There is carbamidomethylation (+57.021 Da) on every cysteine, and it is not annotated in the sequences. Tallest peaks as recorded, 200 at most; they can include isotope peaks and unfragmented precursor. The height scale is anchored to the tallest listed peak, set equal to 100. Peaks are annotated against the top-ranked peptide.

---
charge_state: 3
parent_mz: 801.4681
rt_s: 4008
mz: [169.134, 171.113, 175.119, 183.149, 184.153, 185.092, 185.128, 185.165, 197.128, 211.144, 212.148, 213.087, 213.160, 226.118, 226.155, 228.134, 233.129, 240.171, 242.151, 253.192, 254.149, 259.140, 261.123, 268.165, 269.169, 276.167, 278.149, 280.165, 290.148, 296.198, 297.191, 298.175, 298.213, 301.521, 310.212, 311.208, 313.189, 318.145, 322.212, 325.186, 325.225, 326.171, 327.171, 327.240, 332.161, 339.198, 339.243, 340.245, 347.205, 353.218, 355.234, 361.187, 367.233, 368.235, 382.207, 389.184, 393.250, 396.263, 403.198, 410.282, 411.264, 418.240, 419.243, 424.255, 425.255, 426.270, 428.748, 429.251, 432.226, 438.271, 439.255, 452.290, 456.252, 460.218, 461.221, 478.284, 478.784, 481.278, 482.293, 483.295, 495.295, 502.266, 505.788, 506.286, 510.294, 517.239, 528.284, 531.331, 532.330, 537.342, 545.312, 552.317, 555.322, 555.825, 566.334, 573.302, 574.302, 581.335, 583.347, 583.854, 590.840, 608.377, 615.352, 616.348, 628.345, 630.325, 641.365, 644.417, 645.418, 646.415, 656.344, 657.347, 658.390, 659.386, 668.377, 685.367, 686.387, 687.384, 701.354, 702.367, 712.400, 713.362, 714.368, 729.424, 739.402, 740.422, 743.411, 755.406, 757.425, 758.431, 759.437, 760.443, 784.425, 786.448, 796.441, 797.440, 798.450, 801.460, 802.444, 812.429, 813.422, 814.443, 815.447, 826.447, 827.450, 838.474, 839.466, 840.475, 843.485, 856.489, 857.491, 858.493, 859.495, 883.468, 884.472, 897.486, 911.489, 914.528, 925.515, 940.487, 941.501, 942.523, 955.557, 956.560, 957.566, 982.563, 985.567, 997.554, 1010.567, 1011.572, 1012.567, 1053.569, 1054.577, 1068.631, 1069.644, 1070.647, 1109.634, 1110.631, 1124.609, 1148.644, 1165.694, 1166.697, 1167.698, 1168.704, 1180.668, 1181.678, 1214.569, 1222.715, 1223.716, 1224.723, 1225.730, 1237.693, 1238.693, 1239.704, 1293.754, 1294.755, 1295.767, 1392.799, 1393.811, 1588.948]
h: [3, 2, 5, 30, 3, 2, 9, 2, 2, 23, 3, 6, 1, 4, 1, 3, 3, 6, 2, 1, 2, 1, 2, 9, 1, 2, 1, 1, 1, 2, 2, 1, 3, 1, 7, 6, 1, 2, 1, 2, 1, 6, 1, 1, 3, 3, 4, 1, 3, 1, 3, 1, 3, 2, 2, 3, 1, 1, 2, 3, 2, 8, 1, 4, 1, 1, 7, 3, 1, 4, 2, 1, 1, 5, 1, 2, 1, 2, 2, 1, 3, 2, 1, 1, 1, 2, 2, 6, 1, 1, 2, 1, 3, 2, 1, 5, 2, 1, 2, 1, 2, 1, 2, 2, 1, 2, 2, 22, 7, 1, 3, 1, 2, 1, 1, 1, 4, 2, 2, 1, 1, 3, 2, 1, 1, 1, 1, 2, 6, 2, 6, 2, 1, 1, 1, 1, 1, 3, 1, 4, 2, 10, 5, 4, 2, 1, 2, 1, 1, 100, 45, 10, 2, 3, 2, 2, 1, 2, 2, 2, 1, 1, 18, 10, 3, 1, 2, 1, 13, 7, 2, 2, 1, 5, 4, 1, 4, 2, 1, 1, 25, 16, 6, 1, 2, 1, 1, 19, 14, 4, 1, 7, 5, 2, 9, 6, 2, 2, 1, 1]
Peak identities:
175.119 y1 +R
276.167 y2 +T
347.205 y3 +A
418.240 y4 +A
759.437 y7 +DLL
856.489 y8 +P
428.748 y8++
955.557 y9 +V
478.284 y9++
1165.694 y11 +PI
583.347 y11++
1222.715 y12 +G
1293.754 y13 +A
1588.948 y16 +PVV
185.128 b2 +AL
298.213 b3 +I
355.234 b4 +G
452.290 b5 +P
615.352 b6 +Y
686.387 b7 +A
757.425 b8 +A
814.443 b9 +G
1010.567 b11 +PV
1109.634 b12 +V
1180.668 b13 +A
1237.693 b14 +G
259.140 y2-NH3
838.474 y8-H2O
839.466 y8-NH3
668.377 b7-H2O
796.441 b9-H2O
327.240 a4
658.390 a7
786.448 a9
801.460 parent+++
169.134 PV-CO internal
171.113 IG internal
183.149 PI-CO internal
185.092 PD-CO internal
185.165 IV-CO internal
197.128 PV internal
211.144 PI internal
213.087 PD internal
213.160 IV internal
226.118 AGP internal
228.134 VAG internal
233.129 PY-CO internal
254.149 GPV internal
261.123 PY internal
268.165 IGP internal
296.198 PVV internal
310.212 PIV internal
318.145 GPY internal
325.186 AGPV internal
326.171 PDL internal
332.161 PYA internal
353.218 GPVV internal
367.233 PVVA internal
389.184 GPYA internal
403.198 PYAA internal
424.255 PVVAG internal
439.255 PDLL internal
460.218 PYAAG internal
510.294 PDLLA internal
184.153 PI-CO internal isotope
212.148 PI internal isotope
269.169 IGP internal isotope
327.171 PDL internal isotope
368.235 PVVA internal isotope
419.243 y4 isotope
425.255 PVVAG internal isotope
429.251 y8++ isotope
461.221 PYAAG internal isotope
478.784 y9++ isotope
687.384 b7 isotope
758.431 b8 isotope
760.443 y7 isotope
797.440 b9-H2O isotope
815.447 b9 isotope
840.475 y8-NH3 isotope
857.491 y8 isotope
858.493 y8 2nd isotope
859.495 y8 3rd isotope
956.560 y9 isotope
957.566 y9 2nd isotope
1011.572 b11 isotope
1012.567 b11 2nd isotope
1110.631 b12 isotope
1166.697 y11 isotope
1167.698 y11 2nd isotope
1168.704 y11 3rd isotope
1181.678 b13 isotope
1223.716 y12 isotope
1224.723 y12 2nd isotope
1225.730 y12 3rd isotope
1238.693 b14 isotope
1239.704 b14 2nd isotope
1294.755 y13 isotope
1295.767 y13 2nd isotope
Possible peptides: {"ALIGPYAAGPVVAGPIVPDLLAATR": "almost certain, 99%"}
Molecular formula: C112H184N28O30 | Calculated mass: 2401.3733 Da | Backbone bonds with an ion: 19 of 24 | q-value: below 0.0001 | Taxon: Streptomyces peucetius | Stretches of unproven order: A1-L2, P10-V11, P15-I16, D19-L21

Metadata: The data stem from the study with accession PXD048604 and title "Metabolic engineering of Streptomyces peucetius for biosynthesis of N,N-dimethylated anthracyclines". Species: Streptomyces peucetius subsp. caesius. The proteins had been digested by trypsin. Instrument: Q Exactive HF (fragmentation by HCD).